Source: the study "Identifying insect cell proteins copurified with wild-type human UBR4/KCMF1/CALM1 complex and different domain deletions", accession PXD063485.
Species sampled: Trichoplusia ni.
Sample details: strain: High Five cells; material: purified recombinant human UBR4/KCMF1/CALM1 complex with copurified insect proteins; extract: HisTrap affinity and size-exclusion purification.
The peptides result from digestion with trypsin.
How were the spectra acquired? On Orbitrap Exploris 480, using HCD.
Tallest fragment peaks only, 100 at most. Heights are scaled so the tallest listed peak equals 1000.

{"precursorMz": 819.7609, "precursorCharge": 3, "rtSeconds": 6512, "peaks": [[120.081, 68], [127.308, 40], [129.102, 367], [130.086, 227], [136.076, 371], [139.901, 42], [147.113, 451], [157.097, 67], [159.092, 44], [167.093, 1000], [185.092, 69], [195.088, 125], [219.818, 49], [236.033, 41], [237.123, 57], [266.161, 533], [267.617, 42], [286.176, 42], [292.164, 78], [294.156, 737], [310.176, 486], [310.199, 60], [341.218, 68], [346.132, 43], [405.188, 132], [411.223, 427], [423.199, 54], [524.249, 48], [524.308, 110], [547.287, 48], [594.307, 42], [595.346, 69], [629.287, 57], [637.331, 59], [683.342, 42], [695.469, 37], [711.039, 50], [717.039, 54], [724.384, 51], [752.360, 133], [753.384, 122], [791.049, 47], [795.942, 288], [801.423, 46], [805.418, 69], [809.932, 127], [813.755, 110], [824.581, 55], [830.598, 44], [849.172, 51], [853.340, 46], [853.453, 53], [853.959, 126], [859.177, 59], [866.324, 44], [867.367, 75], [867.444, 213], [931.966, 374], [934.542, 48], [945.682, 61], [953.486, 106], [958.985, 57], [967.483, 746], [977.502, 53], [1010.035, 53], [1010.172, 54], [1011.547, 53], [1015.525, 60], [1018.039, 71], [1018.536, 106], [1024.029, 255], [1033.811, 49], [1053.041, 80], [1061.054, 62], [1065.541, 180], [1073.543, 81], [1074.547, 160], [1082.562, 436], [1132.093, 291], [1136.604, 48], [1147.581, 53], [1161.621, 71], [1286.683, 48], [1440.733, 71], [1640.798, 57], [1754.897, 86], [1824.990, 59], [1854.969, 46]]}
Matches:
1. H[Carbamidomethyl]VETLDDGQLRALLDEAITYK, probability 75%
2. [Carbamidomethyl]-HVETLDDGQLRALLDEAITYK, probability 15%
Same sequence; the site is what is uncertain.
Marked peaks, taking the likeliest candidate:
  167.093 a1
  967.483 b17^2
  294.156 b2
  266.161 a2
  310.176 y2
  147.113 y1
  1082.562 y19^2
  411.223 y3
  931.966 b16^2
  136.076 imm Y
  129.102 y1-H2O
  1132.093 y20^2
  795.942 y14^2
  1024.029 b18^2
  130.086 y1-NH3
  867.444 b15^2
  1065.541 b19-H2O^2
  1074.547 b19^2
  752.360 b6
  405.188 b3-H2O
  809.932 b14^2
  753.384 b13^2
  524.308 y4
  813.755 p-H2O^3
  1018.536 y18^2 isotope
  292.164 y2-H2O
  1018.039 y18^2
  595.346 y5
  637.331 b5
  423.199 b3
  853.453 y15^2
  724.384 y6
  524.249 b4
  801.423 b14-NH3^2
  286.176 internal AIT